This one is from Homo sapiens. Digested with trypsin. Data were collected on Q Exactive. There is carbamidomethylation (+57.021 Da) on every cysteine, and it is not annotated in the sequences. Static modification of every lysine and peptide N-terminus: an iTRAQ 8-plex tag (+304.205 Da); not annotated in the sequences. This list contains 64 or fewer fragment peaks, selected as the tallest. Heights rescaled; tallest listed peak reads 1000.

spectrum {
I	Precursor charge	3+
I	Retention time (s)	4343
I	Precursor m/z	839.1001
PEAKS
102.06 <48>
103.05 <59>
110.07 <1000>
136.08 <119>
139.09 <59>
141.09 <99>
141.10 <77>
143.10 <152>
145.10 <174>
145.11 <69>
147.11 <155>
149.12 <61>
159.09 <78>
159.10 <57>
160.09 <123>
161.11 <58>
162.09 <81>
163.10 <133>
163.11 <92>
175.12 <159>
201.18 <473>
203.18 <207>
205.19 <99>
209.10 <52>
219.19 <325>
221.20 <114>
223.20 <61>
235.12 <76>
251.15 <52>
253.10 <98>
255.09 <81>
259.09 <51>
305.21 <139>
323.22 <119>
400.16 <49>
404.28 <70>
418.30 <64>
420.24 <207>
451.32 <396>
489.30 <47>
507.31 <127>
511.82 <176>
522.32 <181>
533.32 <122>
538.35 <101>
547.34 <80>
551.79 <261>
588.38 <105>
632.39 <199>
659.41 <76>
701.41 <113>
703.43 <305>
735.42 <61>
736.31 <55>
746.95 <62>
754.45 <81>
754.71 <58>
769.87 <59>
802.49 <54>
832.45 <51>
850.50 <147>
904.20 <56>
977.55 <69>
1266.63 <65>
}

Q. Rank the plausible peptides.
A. DLVAFHDFSSDLENVPHLR - 99%

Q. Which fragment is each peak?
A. {"102.06": "immonium E", "110.07": "immonium H", "175.12": "y1", "305.21": "cleaved tag", "400.16": "int. FHD", "420.24": "b1", "522.32": "y4", "533.32": "b2", "551.79": "b7^2", "632.39": "b3", "703.43": "b4", "735.42": "y6", "769.87": "b11^2", "850.50": "b5", "977.55": "y8", "1266.63": "y11"}

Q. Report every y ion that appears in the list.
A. y1, y4, y6, y8 and y11.